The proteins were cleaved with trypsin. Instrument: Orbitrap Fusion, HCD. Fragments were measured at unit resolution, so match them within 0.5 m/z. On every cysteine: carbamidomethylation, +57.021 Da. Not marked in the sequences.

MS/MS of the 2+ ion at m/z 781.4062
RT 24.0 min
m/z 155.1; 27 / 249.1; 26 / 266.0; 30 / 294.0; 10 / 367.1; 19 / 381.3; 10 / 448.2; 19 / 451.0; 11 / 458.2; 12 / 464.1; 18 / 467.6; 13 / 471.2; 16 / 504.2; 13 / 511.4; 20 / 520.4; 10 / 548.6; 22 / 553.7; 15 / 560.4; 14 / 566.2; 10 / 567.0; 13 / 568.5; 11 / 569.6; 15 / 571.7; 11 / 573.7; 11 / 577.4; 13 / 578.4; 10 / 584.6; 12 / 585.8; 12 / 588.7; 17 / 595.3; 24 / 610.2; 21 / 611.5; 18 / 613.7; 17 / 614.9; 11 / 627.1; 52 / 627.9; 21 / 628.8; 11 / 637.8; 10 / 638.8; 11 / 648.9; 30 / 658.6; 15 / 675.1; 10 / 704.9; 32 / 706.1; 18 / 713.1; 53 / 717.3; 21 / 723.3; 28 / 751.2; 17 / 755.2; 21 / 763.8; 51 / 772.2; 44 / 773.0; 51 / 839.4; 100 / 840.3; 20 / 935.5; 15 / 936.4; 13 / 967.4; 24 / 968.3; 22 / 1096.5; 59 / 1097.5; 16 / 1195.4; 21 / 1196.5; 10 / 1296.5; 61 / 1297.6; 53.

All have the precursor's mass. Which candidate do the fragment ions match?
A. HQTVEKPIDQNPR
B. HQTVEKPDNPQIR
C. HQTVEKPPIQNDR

Answer: B (HQTVEKPDNPQIR).

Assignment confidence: confident, 99%
Fragment annotation: y7 at 839.4, y11 at 1296.5, y9 at 1096.5, y12 2+ at 713.1, y11 iso1 at 1297.6, y5 at 627.1, prec-H2O 2+ at 772.2, b2 at 266.0, y11 2+ at 648.9, b6 at 723.3, b2-NH3 at 249.1, b5 at 595.3, y8 at 967.4, y5 iso1 at 627.9, y5-NH3 at 610.2, y10 at 1195.4, y7 iso1 at 840.3, b4-H2O at 448.2, b3 at 367.1, y9 iso1 at 1097.5, b8 at 935.5, y10 iso1 at 1196.5